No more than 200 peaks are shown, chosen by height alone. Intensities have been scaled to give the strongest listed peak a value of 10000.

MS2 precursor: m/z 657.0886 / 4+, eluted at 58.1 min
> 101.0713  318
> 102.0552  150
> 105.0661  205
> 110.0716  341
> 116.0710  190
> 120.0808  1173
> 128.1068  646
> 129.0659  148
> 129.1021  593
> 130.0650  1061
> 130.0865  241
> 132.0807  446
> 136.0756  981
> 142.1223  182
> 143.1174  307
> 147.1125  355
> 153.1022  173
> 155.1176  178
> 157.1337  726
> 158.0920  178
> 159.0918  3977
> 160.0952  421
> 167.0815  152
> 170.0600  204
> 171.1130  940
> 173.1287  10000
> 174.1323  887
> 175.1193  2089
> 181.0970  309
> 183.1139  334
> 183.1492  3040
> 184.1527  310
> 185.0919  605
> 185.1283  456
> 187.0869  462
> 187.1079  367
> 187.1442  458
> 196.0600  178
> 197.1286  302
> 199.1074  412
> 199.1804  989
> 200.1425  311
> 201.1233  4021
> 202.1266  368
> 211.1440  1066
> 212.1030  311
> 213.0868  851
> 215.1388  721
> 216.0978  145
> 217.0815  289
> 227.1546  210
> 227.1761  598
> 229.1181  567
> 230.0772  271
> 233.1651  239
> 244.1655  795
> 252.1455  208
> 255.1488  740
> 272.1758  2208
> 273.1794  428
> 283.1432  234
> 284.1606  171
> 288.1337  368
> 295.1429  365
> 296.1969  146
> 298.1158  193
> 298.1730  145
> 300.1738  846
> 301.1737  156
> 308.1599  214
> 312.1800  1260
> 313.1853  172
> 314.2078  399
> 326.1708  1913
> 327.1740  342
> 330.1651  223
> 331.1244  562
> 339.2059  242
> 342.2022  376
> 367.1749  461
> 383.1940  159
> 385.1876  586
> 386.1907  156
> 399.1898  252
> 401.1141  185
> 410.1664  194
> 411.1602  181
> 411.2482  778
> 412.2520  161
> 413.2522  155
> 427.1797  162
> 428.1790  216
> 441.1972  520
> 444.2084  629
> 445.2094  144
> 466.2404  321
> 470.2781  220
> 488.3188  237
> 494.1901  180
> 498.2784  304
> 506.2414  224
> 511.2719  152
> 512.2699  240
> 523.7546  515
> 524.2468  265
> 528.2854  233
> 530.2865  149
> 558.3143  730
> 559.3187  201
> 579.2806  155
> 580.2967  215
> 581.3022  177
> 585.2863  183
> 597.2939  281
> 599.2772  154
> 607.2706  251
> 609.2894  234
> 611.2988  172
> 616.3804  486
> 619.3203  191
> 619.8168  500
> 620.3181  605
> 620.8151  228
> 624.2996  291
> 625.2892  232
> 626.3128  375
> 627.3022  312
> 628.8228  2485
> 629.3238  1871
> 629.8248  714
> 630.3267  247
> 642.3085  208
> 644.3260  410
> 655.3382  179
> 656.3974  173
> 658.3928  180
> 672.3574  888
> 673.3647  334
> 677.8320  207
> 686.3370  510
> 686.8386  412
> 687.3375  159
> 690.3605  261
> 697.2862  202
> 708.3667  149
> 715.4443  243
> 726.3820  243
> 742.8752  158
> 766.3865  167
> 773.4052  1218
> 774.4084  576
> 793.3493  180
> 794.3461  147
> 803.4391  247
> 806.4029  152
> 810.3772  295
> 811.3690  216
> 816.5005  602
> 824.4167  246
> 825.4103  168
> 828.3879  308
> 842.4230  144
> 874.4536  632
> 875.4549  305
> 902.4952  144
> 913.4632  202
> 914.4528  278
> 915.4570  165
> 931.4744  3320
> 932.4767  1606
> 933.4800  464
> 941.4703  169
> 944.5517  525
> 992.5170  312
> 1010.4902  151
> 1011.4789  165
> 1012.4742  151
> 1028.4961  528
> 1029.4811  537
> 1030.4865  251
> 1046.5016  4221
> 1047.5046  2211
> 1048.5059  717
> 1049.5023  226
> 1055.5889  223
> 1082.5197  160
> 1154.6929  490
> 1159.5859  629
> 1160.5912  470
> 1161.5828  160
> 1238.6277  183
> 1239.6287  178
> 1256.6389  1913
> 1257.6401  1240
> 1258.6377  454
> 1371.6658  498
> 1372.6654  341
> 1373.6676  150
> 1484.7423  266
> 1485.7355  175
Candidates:
#1 SILTDNPTWIIDPIDGTTNFVHR (firm)
Chemical formula: C118H181N31O37
Precursor mass error: +0.7 ppm
Species: Homo sapiens
Neutral mass: 2624.325 Da
Order taken from the database: S1-I2, T4-D5, P7-T8
Fragment assignments:
m/z 110.0716: imm. H
m/z 120.0808: imm. F
m/z 158.0920: y1-NH3+
m/z 159.0918: imm. W
m/z 160.0952: imm. W iso1
m/z 171.1130: int PT-CO
m/z 173.1287: a2+
m/z 174.1323: a2+ iso1
m/z 175.1193: y1+
m/z 181.0970: int PT-H2O
m/z 183.1139: b2-H2O+
m/z 183.1492: int PI-CO
m/z 184.1527: int PI-CO iso1
m/z 185.0919: int DP-CO
m/z 187.1442: int LT-CO
m/z 197.1286: int LT-H2O
m/z 199.1074: int PT
m/z 199.1804: int IL-CO
m/z 201.1233: b2+
m/z 202.1266: b2+ iso1
m/z 211.1440: int PI
m/z 212.1030: int NP
m/z 213.0868: int DP
m/z 215.1388: int LT
m/z 216.0978: int TN
m/z 217.0815: int TD
m/z 227.1761: int IL
m/z 229.1181: int ID
m/z 230.0772: int DN
m/z 288.1337: int TW
m/z 296.1969: b3-H2O+
m/z 312.1800: y2+
m/z 313.1853: y2+ iso1
m/z 314.2078: b3+
m/z 326.1708: int IDP
m/z 327.1740: int IDP iso1
m/z 330.1651: int LTD
m/z 331.1244: int TDN
m/z 342.2022: int IID
m/z 367.1749: int PTW-H2O
m/z 383.1940: int PIDG
m/z 385.1876: int PTW
m/z 386.1907: int PTW iso1
m/z 411.2482: y3+
m/z 412.2520: y3+ iso1
m/z 413.2522: int WII
m/z 428.1790: int TDNP
m/z 441.1972: int DPID
m/z 444.2084: int LTDN
m/z 445.2094: int LTDN iso1
m/z 466.2404: y8++
m/z 512.2699: b5-H2O+
m/z 523.7546: y9++
m/z 528.2854: int WIID
m/z 530.2865: b5+
m/z 558.3143: y4+
m/z 559.3187: y4+ iso1
m/z 580.2967: y10++
m/z 585.2863: int PIDGTT
m/z 619.8168: y11-H2O++
m/z 620.3181: y11-H2O++ iso1
m/z 620.8151: y11-H2O++ iso2
m/z 626.3128: b6-H2O+
m/z 627.3022: b6-NH3+
m/z 628.8228: y11++
m/z 629.3238: y11++ iso1
m/z 629.8248: y11++ iso2
m/z 630.3267: y11++ iso3
m/z 644.3260: b6+
m/z 672.3574: y5+
m/z 673.3647: y5+ iso1
m/z 686.3370: y12++
m/z 686.8386: y12++ iso1
m/z 687.3375: y12++ iso2
m/z 726.3820: int PTWIID
m/z 742.8752: y13++
m/z 773.4052: y6+
m/z 774.4084: y6+ iso1
m/z 824.4167: b8-H2O+
m/z 842.4230: b8+
m/z 874.4536: y7+
m/z 875.4549: y7+ iso1
m/z 913.4632: y8-H2O+
m/z 914.4528: y8-NH3+
m/z 915.4570: y8-NH3+ iso1
m/z 931.4744: y8+
m/z 932.4767: y8+ iso1
m/z 933.4800: y8+ iso2
m/z 1010.4902: b9-H2O+
m/z 1011.4789: b9-NH3+
m/z 1012.4742: b9-NH3+ iso1
m/z 1028.4961: b9+
m/z 1029.4811: y9-NH3+
m/z 1030.4865: y9-NH3+ iso1
m/z 1046.5016: y9+
m/z 1047.5046: y9+ iso1
m/z 1048.5059: y9+ iso2
m/z 1049.5023: y9+ iso3
m/z 1159.5859: y10+
m/z 1160.5912: y10+ iso1
m/z 1238.6277: y11-H2O+
m/z 1239.6287: y11-H2O+ iso1
m/z 1256.6389: y11+
m/z 1257.6401: y11+ iso1
m/z 1258.6377: y11+ iso2
m/z 1371.6658: y12+
m/z 1372.6654: y12+ iso1
m/z 1373.6676: y12+ iso2
m/z 1484.7423: y13+
m/z 1485.7355: y13+ iso1

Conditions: The sample was sourced from Homo sapiens. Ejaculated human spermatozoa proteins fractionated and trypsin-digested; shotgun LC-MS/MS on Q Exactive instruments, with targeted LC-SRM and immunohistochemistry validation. Sample conditions: material: ejaculated spermatozoa. Digestion: trypsin. Ions fragmented via HCD.